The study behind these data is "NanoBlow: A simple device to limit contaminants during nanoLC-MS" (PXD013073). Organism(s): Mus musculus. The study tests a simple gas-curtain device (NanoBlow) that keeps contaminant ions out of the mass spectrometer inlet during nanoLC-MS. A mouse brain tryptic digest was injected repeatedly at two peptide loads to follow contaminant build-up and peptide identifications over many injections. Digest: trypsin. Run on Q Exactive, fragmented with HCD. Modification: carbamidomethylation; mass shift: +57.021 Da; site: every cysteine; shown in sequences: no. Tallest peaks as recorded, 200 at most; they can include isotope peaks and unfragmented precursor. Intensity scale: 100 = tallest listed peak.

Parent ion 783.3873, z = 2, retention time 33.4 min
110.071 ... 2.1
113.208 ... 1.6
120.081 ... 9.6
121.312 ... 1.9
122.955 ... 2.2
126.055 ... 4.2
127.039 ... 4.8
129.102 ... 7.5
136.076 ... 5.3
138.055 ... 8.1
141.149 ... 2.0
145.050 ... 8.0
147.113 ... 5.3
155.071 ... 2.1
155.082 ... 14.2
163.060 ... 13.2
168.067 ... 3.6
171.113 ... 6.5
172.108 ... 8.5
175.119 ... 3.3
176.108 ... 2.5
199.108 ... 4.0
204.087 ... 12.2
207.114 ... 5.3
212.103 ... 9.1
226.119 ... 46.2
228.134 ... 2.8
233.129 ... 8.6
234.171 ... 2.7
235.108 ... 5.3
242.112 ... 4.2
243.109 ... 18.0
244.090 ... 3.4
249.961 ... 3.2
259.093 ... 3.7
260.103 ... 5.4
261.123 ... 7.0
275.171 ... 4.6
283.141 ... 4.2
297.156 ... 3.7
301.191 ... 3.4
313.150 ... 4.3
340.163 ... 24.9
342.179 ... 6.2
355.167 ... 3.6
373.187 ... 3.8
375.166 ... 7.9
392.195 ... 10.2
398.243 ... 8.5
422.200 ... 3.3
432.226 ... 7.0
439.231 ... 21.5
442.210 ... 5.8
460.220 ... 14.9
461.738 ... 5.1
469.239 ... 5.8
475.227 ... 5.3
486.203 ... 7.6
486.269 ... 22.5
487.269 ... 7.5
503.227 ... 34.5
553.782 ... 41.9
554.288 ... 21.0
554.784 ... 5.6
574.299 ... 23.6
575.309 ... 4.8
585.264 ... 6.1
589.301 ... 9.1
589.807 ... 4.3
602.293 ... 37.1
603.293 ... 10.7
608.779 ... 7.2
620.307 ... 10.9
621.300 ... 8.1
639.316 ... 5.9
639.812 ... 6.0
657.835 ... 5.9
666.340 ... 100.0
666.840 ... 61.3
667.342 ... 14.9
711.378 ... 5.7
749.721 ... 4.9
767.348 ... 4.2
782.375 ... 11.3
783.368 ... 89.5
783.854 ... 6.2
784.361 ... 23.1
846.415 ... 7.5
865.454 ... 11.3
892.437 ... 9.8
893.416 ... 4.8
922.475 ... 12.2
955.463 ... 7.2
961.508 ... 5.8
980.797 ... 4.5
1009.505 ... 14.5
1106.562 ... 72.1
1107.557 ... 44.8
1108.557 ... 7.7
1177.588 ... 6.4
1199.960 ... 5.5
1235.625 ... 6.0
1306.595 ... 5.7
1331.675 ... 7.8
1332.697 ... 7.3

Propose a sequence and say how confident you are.
FSPGAPSGPGPQPNQK, almost certain, 99%

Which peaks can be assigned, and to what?
147.113 (y(1)); 275.171 (y(2)); 486.269 (y(4)); 711.378 (y(6)); 865.454 (y(8)); 922.475 (y(9)); 461.738 (y(9)++); 1009.505 (y(10)); 1106.562 (y(11)); 553.782 (y(11)++); 1177.588 (y(12)); 589.301 (y(12)++); 1331.675 (y(14)); 666.340 (y(14)++); 235.108 (b(2)); 460.220 (b(5)); 129.102 (y(1)-H2O); 469.239 (y(4)-NH3); 657.835 (y(14)-NH3++); 442.210 (b(5)-H2O); 207.114 (a(2)); 432.226 (a(5)); 212.103 (internal GPG); 226.119 (internal PGA); 242.112 (internal SPG); 283.141 (internal GPQ); 313.150 (internal SPGA); 340.163 (internal QPN); 120.081 (imm F); 487.269 (y(4) isotope); 554.288 (y(11)++ isotope); 589.807 (y(12)++ isotope); 666.840 (y(14)++ isotope); 667.342 (y(14)++ 2nd isotope); 1107.557 (y(11) isotope); 1108.557 (y(11) 2nd isotope)

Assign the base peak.
The ion at m/z 666.340 is y(14)++, corresponding to the last 14 residues (PGAPSGPGPQPNQK), charge 2+.

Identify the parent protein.
Zyxin (Zyx, Q62523), residues 271 to 286.

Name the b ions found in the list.
b2 and b5.